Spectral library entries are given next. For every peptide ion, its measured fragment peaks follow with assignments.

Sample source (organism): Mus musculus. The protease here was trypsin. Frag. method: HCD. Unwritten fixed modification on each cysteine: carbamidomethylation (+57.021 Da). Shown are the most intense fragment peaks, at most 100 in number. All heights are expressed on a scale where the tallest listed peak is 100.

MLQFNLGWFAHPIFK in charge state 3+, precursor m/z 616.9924
m/z 128.107 (5)
m/z 129.102 (20) y1-H2O
m/z 130.066 (7)
m/z 130.086 (12) y1-NH3
m/z 132.080 (6)
m/z 136.075 (31)
m/z 143.118 (4)
m/z 147.112 (15) y1
m/z 149.074 (6)
m/z 157.133 (5)
m/z 159.091 (28) immonium W
m/z 169.133 (7)
m/z 172.115 (40)
m/z 175.087 (5)
m/z 175.119 (16)
m/z 183.112 (5)
m/z 183.149 (6)
m/z 185.128 (6)
m/z 187.144 (5)
m/z 197.129 (5)
m/z 200.139 (11)
m/z 201.123 (8)
m/z 202.107 (4)
m/z 211.072 (7)
m/z 211.144 (10)
m/z 217.097 (6)
m/z 217.136 (100) a2
m/z 225.123 (4)
m/z 225.195 (4)
m/z 228.134 (7)
m/z 229.117 (4)
m/z 231.112 (13)
m/z 233.165 (6)
m/z 242.150 (14)
m/z 244.107 (8)
m/z 245.131 (16) b2
m/z 248.138 (12)
m/z 259.110 (13)
m/z 260.109 (6)
m/z 260.197 (8)
m/z 262.118 (20)
m/z 264.145 (4)
m/z 272.171 (12)
m/z 276.133 (8)
m/z 276.169 (4) y2-H2O
m/z 294.181 (25) y2
m/z 299.138 (28)
m/z 302.820 (13)
m/z 306.160 (6)
m/z 327.133 (21)
m/z 328.132 (4)
m/z 356.171 (7) FAH internal
m/z 358.138 (15)
m/z 358.214 (6) PIF internal
m/z 372.167 (5)
m/z 373.145 (24)
m/z 373.200 (11)
m/z 390.174 (9) QFN internal
m/z 407.265 (10) y3
m/z 426.203 (5)
m/z 430.245 (5) y7²⁺
m/z 458.241 (5)
m/z 468.220 (5)
m/z 486.236 (7)
m/z 504.318 (66) y4
m/z 509.239 (7)
m/z 527.253 (4)
m/z 542.258 (6)
m/z 543.258 (10)
m/z 551.795 (6) y9²⁺
m/z 563.287 (5)
m/z 566.309 (5)
m/z 571.276 (6)
m/z 591.287 (7)
m/z 595.353 (4)
m/z 599.267 (10)
m/z 608.337 (6) y10²⁺
m/z 623.363 (10)
m/z 637.326 (6)
m/z 641.382 (15) y5
m/z 712.422 (20)
m/z 713.408 (7)
m/z 726.387 (8)
m/z 729.330 (4)
m/z 735.442 (5)
m/z 738.887 (4) y12²⁺
m/z 739.393 (5) y12²⁺ iso1
m/z 793.917 (8)
m/z 794.417 (11)
m/z 805.419 (5)
m/z 859.481 (34) y7
m/z 945.443 (9)
m/z 956.469 (4)
m/z 973.637 (7)
m/z 1045.558 (13) y8
m/z 1047.548 (5)
m/z 1102.582 (41) y9
m/z 1215.664 (8) y10
m/z 1329.708 (5) y11
m/z 1330.705 (6) y11 iso1
Reliability: very high

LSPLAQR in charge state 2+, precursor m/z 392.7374
m/z 60.045 (3) immonium S
m/z 62.017 (2)
m/z 70.062 (3)
m/z 70.066 (69) immonium P
m/z 72.081 (5)
m/z 84.045 (4) immonium Q-NH3
m/z 84.081 (9)
m/z 86.097 (93) immonium L/I
m/z 91.870 (2)
m/z 94.946 (2)
m/z 98.060 (3)
m/z 102.055 (4)
m/z 110.071 (14)
m/z 115.086 (2)
m/z 116.071 (3)
m/z 120.081 (7)
m/z 125.107 (5)
m/z 126.054 (3)
m/z 127.406 (2)
m/z 129.102 (29)
m/z 130.087 (5)
m/z 130.347 (2)
m/z 136.076 (28)
m/z 136.462 (2)
m/z 139.086 (2)
m/z 147.044 (3)
m/z 147.112 (6)
m/z 149.023 (7)
m/z 154.191 (2)
m/z 155.118 (5)
m/z 156.076 (7)
m/z 157.097 (3) SP-CO internal
m/z 158.092 (5) y1-NH3
m/z 166.061 (5)
m/z 173.128 (36) a2
m/z 175.119 (29) y1
m/z 181.097 (7)
m/z 183.112 (3) b2-H2O
m/z 183.149 (35) PL-CO internal
m/z 185.092 (8) SP internal
m/z 200.102 (3) AQ internal
m/z 201.087 (3)
m/z 201.123 (30) b2
m/z 207.124 (3)
m/z 211.143 (20) PL internal
m/z 213.086 (8)
m/z 215.114 (4)
m/z 216.370 (8)
m/z 216.395 (11)
m/z 216.429 (2)
m/z 222.121 (5)
m/z 232.141 (11)
m/z 235.118 (9)
m/z 239.138 (3)
m/z 240.134 (16)
m/z 244.141 (4)
m/z 248.653 (21)
m/z 253.645 (6)
m/z 288.203 (4)
m/z 292.130 (2)
m/z 292.679 (100) y5²⁺
m/z 297.178 (22)
m/z 302.645 (2)
m/z 303.176 (3) y2
m/z 306.160 (3)
m/z 307.174 (3)
m/z 326.170 (3)
m/z 330.234 (2)
m/z 336.081 (2)
m/z 336.195 (5) y6²⁺
m/z 353.215 (7)
m/z 357.222 (6)
m/z 359.239 (14)
m/z 361.183 (3)
m/z 362.186 (3)
m/z 371.226 (6)
m/z 374.214 (47) y3
m/z 403.225 (2)
m/z 443.218 (5)
m/z 448.213 (9)
m/z 487.298 (23) y4
m/z 494.234 (7)
m/z 496.295 (4)
m/z 556.300 (3)
m/z 584.350 (29) y5
m/z 585.346 (7)
m/z 593.345 (5)
m/z 595.333 (3)
m/z 671.374 (5)
Reliability: very high

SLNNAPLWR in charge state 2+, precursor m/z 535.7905
m/z 74.061 (4)
m/z 84.045 (8)
m/z 84.081 (16)
m/z 86.097 (47) immonium L/I
m/z 87.056 (10) immonium N
m/z 101.071 (3)
m/z 102.055 (6)
m/z 110.071 (10)
m/z 115.087 (10)
m/z 120.081 (28)
m/z 123.117 (2)
m/z 127.087 (4)
m/z 128.107 (8)
m/z 129.066 (2)
m/z 129.102 (27)
m/z 130.086 (14)
m/z 133.043 (3)
m/z 136.076 (32)
m/z 143.081 (7)
m/z 143.118 (23)
m/z 145.097 (6)
m/z 147.113 (24)
m/z 149.045 (6)
m/z 155.118 (2)
m/z 158.092 (3) y1-NH3
m/z 167.056 (6)
m/z 171.112 (14)
m/z 173.093 (5)
m/z 173.128 (100) a2
m/z 175.119 (13) y1
m/z 180.102 (5)
m/z 183.113 (3) b2-H2O
m/z 185.165 (3)
m/z 187.144 (3)
m/z 197.128 (3)
m/z 199.181 (3)
m/z 200.139 (2)
m/z 201.123 (16) b2
m/z 202.107 (4)
m/z 210.087 (4)
m/z 213.086 (5)
m/z 214.118 (3)
m/z 226.118 (5)
m/z 226.155 (3)
m/z 228.135 (4)
m/z 229.093 (7)
m/z 231.098 (6)
m/z 232.140 (8)
m/z 233.165 (4)
m/z 239.096 (3)
m/z 240.133 (5)
m/z 241.081 (5)
m/z 244.130 (3)
m/z 244.165 (18)
m/z 249.159 (2)
m/z 257.163 (3)
m/z 258.144 (4)
m/z 261.160 (3)
m/z 281.050 (8)
m/z 285.157 (4)
m/z 288.202 (3)
m/z 294.179 (6)
m/z 299.061 (32)
m/z 300.129 (3) NNA internal
m/z 306.181 (5)
m/z 310.176 (10)
m/z 333.157 (2)
m/z 344.977 (3)
m/z 347.167 (3)
m/z 351.666 (4)
m/z 359.028 (5)
m/z 361.196 (3) y2
m/z 415.036 (9)
m/z 416.296 (4)
m/z 457.245 (4)
m/z 461.208 (5)
m/z 503.259 (2)
m/z 518.299 (5)
m/z 528.280 (3)
m/z 554.306 (3) y4-NH3
m/z 571.334 (26) y4
m/z 574.296 (6)
m/z 582.333 (3)
m/z 595.318 (3)
m/z 620.289 (5)
m/z 642.350 (6)
m/z 687.380 (3)
m/z 701.333 (2)
m/z 701.827 (7)
m/z 702.326 (9)
m/z 755.353 (5)
m/z 756.417 (6) y6
m/z 801.418 (4)
m/z 812.420 (3)
m/z 826.387 (3)
m/z 853.429 (3) y7-NH3
m/z 865.388 (2)
m/z 866.380 (3)
m/z 870.453 (9) y7
m/z 927.425 (3)
Reliability: very high

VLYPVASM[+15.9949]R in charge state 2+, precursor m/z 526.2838
m/z 74.060 (5)
m/z 84.045 (10)
m/z 84.081 (29)
m/z 86.097 (73) immonium L/I
m/z 101.071 (5)
m/z 101.108 (3)
m/z 102.055 (17)
m/z 110.071 (27)
m/z 112.087 (4) immonium R-NH3
m/z 113.071 (5)
m/z 116.071 (3)
m/z 120.081 (20)
m/z 127.050 (9)
m/z 127.086 (3)
m/z 128.107 (5)
m/z 129.066 (4)
m/z 129.102 (45)
m/z 130.086 (12)
m/z 133.043 (4)
m/z 136.076 (100) immonium Y
m/z 141.102 (4)
m/z 143.117 (6) VA-CO internal
m/z 145.061 (6)
m/z 147.113 (23)
m/z 155.081 (7)
m/z 157.133 (3)
m/z 158.092 (5) y1-NH3
m/z 159.092 (5)
m/z 169.133 (16) PV-CO internal
m/z 171.112 (5) VA internal
m/z 173.056 (12)
m/z 173.128 (8)
m/z 175.119 (31) y1
m/z 181.097 (6)
m/z 182.045 (5)
m/z 185.128 (3)
m/z 185.165 (62) a2
m/z 197.128 (11) PV internal
m/z 199.108 (3)
m/z 199.181 (3)
m/z 200.140 (3)
m/z 201.123 (7)
m/z 213.122 (4)
m/z 213.159 (63) b2
m/z 215.115 (3)
m/z 215.139 (4)
m/z 217.504 (4)
m/z 226.118 (4)
m/z 232.140 (13)
m/z 233.126 (7)
m/z 234.144 (4)
m/z 245.074 (3)
m/z 249.159 (6)
m/z 261.123 (8) YP internal
m/z 263.069 (12)
m/z 268.166 (4) PVA internal
m/z 271.108 (7)
m/z 272.173 (7)
m/z 287.136 (3)
m/z 288.204 (5)
m/z 302.098 (3)
m/z 306.677 (12) y6-CH4SO²⁺
m/z 331.201 (5)
m/z 334.677 (7)
m/z 338.675 (61) y6²⁺
m/z 345.224 (5)
m/z 363.185 (6)
m/z 402.246 (4)
m/z 409.183 (4) y3
m/z 416.267 (9)
m/z 417.263 (12)
m/z 420.207 (13) y7²⁺
m/z 478.213 (7)
m/z 480.220 (18) y4
m/z 494.264 (3)
m/z 508.295 (5)
m/z 515.295 (6) y5-CH4SO
m/z 530.347 (5)
m/z 531.288 (5)
m/z 545.268 (3)
m/z 577.309 (4)
m/z 579.291 (15) y5
m/z 584.319 (7)
m/z 586.369 (10)
m/z 587.372 (17)
m/z 612.345 (57) y6-CH4SO
m/z 638.319 (5)
m/z 664.293 (7)
m/z 668.341 (5)
m/z 669.349 (5)
m/z 676.343 (56) y6
m/z 694.373 (3)
m/z 718.358 (3)
m/z 748.396 (6)
m/z 749.402 (9)
m/z 775.411 (13) y7-CH4SO
m/z 776.404 (3)
m/z 777.375 (5)
m/z 839.404 (7) y7
m/z 924.445 (3)
Reliability: very high

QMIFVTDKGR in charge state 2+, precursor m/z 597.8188
m/z 84.045 (5) immonium Q-NH3
m/z 84.081 (11) immonium K-NH3
m/z 86.097 (13) immonium L/I
m/z 98.060 (3)
m/z 101.071 (4) a1
m/z 102.055 (11)
m/z 104.053 (3) immonium M
m/z 110.072 (7)
m/z 112.087 (2) immonium R-NH3
m/z 115.087 (2)
m/z 120.081 (10) immonium F
m/z 126.055 (4)
m/z 129.102 (53)
m/z 130.086 (3)
m/z 136.076 (7)
m/z 141.102 (2)
m/z 143.118 (22)
m/z 146.063 (7)
m/z 147.113 (8)
m/z 158.093 (2) y1-NH3
m/z 167.081 (3)
m/z 167.117 (2)
m/z 171.113 (2)
m/z 173.128 (2)
m/z 174.058 (26)
m/z 175.119 (12) y1
m/z 183.113 (2)
m/z 183.149 (3)
m/z 184.108 (4)
m/z 187.107 (2)
m/z 195.113 (3)
m/z 197.128 (2)
m/z 199.181 (2)
m/z 201.123 (4)
m/z 204.135 (2)
m/z 208.109 (2)
m/z 211.144 (2)
m/z 214.101 (3)
m/z 215.138 (2)
m/z 228.171 (9)
m/z 232.112 (5) a2
m/z 242.096 (4) b2-H2O
m/z 242.150 (2)
m/z 244.165 (2)
m/z 251.150 (3)
m/z 256.202 (22)
m/z 260.106 (6) b2
m/z 272.171 (6)
m/z 284.197 (7)
m/z 303.100 (42)
m/z 319.172 (25)
m/z 338.190 (2) y6²⁺
m/z 339.202 (2)
m/z 356.159 (3)
m/z 360.234 (7) y3
m/z 373.191 (3) b3
m/z 374.179 (2)
m/z 388.536 (3)
m/z 388.869 (2)
m/z 402.170 (2)
m/z 408.235 (1)
m/z 411.729 (2) y7²⁺
m/z 420.885 (7)
m/z 421.220 (6)
m/z 442.241 (4)
m/z 463.583 (2)
m/z 475.259 (2) y4
m/z 482.311 (2)
m/z 485.245 (2)
m/z 488.274 (2)
m/z 502.247 (2) b4-H2O
m/z 533.775 (6)
m/z 556.296 (2)
m/z 571.301 (2)
m/z 573.786 (8)
m/z 576.310 (9) y5
m/z 579.291 (2)
m/z 580.280 (3)
m/z 582.298 (20)
m/z 588.292 (7)
m/z 588.795 (13)
m/z 589.305 (9) prec-NH3²⁺
m/z 621.815 (2)
m/z 622.314 (8)
m/z 627.322 (2)
m/z 630.825 (100)
m/z 669.367 (2)
m/z 675.379 (7) y6
m/z 676.372 (2)
m/z 686.365 (2)
m/z 694.873 (13)
m/z 740.360 (2)
m/z 744.411 (3)
m/z 756.361 (4)
m/z 797.422 (3)
m/z 822.448 (10) y7
m/z 910.507 (7)
m/z 935.527 (4) y8
m/z 942.482 (6)
m/z 968.481 (2)
Reliability: very high